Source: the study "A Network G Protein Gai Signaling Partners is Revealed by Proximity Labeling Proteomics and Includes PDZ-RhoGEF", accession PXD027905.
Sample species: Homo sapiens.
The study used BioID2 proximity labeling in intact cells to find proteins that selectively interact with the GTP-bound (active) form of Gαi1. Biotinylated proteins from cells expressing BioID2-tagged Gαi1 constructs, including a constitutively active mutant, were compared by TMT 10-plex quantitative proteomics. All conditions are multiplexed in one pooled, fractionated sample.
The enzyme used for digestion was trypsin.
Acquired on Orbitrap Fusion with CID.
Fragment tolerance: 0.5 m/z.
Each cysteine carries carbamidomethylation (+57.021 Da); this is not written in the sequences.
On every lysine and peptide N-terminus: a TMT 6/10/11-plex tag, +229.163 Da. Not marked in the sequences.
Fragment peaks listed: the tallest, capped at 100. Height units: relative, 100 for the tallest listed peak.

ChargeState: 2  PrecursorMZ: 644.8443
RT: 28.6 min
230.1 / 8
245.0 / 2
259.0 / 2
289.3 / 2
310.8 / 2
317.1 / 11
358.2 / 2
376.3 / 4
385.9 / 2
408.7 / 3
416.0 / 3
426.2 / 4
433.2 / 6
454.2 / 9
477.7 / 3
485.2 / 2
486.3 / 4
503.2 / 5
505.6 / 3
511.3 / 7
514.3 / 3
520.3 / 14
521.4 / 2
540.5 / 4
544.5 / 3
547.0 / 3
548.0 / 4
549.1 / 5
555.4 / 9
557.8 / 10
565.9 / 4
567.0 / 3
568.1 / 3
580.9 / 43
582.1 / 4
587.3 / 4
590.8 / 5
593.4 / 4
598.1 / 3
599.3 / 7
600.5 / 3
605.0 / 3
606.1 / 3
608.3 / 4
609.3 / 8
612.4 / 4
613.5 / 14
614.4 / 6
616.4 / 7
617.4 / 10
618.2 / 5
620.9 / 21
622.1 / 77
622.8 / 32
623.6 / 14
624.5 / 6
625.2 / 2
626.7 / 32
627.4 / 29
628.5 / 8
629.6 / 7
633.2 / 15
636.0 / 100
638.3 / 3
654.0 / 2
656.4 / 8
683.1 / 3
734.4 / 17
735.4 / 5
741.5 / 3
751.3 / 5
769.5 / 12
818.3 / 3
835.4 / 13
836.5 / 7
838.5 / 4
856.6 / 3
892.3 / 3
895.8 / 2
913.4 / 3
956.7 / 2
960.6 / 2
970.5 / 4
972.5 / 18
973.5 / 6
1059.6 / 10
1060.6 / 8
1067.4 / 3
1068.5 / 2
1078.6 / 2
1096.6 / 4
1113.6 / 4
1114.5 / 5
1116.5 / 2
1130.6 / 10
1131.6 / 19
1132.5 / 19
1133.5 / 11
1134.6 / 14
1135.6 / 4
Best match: SHTTISGGGSR
How sure: 0.99
Modifications: only the fixed ones; Precursor error: +0.5 ppm; Intensity explained: 36%; Bonds covered: 9 of 10; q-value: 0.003; Precursor neutral mass: 1287.674 Da; Specificity: one end was not made by the enzyme
Identified fragments: 376.3 y4; 433.2 y5; 520.3 y6; 633.2 y7; 734.4 y8; 835.4 y9; 972.5 y10; 454.2 b2; 555.4 b3; 656.4 b4; 769.5 b5; 856.6 b6; 913.4 b7; 970.5 b8; 1114.5 b10; 557.8 b10^2; 503.2 y6-NH3; 638.3 b4-H2O; 751.3 b5-H2O; 838.5 b6-H2O; 1096.6 b10-H2O; 289.3 a1; 426.2 a2; 741.5 a5; 317.1 b1 or y7^2; 636.0 precursor-H2O^2; 521.4 y6 iso1; 735.4 y8 iso1; 836.5 y9 iso1; 973.5 y10 iso1